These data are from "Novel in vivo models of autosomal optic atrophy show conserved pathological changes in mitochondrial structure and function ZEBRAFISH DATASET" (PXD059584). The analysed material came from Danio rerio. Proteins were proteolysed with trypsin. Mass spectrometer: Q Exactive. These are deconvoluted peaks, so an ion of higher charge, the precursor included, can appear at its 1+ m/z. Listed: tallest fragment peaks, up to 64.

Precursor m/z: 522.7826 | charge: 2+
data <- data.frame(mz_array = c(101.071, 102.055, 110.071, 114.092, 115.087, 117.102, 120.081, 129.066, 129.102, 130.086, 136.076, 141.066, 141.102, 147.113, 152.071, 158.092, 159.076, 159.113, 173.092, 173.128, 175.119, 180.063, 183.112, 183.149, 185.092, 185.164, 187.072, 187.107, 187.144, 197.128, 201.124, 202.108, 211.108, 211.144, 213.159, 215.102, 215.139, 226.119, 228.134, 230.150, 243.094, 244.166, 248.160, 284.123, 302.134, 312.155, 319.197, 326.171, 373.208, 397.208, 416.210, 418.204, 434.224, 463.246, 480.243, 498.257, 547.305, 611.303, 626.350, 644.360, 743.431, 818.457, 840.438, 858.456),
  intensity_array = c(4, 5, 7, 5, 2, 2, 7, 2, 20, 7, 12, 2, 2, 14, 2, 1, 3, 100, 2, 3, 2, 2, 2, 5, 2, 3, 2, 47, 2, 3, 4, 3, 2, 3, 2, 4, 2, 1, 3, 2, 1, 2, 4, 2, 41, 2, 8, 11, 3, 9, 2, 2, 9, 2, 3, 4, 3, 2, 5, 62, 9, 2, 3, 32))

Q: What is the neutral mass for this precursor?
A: Mass (neutral) 1043.551 Da, computed as (m/z − 1.00728) × 2.

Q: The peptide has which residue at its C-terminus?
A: K = lysine.

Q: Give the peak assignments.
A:
y1 147.113
y2 248.160
y3 319.197
y4 434.224
y5 547.305
y6 644.360
y7 743.431
y8 858.456
b2 187.107
b3 302.134
b5 498.257
y1-H2O 129.102
y1-NH3 130.086
y2-H2O 230.150
y4-H2O 416.210
y6-H2O 626.350
y8-H2O 840.438
b3-H2O 284.123
b5-H2O 480.243
a2 159.113
int(DA-CO) 159.076
int(AT) 173.092
int(PI-CO) 183.149
int(DA) 187.072
int(VP) 197.128
int(PI) 211.144
int(VD) 215.102
int(DVP) 312.155
int(PID) 326.171
int(PIDA) 397.208

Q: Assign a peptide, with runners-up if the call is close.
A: SVDVPIDATK
Confidence: near certain

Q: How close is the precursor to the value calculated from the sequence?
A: The calculated m/z is 522.7822, so the error is +0.7 ppm.

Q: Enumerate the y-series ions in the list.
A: y1, y2, y3, y4, y5, y6, y7 and y8.

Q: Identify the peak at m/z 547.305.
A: The peak at m/z 547.305 is y5: the last 5 residues (IDATK), charge 1+.

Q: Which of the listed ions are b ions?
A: b2, b3 and b5.